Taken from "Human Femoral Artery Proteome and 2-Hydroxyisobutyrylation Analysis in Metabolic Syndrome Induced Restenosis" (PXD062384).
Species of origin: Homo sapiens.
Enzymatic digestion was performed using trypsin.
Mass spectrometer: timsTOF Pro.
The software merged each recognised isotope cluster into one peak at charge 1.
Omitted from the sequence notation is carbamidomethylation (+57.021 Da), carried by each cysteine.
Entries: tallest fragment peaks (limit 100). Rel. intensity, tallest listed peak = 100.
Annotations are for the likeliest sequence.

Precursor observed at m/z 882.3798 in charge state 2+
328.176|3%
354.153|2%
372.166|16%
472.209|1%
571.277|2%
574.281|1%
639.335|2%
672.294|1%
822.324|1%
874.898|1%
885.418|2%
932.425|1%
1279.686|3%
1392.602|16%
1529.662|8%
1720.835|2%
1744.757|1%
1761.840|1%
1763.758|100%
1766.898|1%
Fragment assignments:
- 472.21: y3 +CHR
- 571.28: y4 +V
- 1392.60: y11
- 1529.66: y12 +H
- 372.17: b3 +AYH
- 354.15: b3-H2O
- 1763.76: parent
Peptide matches:
1. AYHPGCFTCVVCHR	fairly high, 90%
Modified residues: only the fixed ones | Molecular formula: C75H110N24O20S3 | Precursor error: -2.3 ppm | Intensity explained: 87% | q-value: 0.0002 | From protein: Thyroid receptor-interacting protein 6 (TRIP6, Q15654) | Observed mass: 1762.745 Da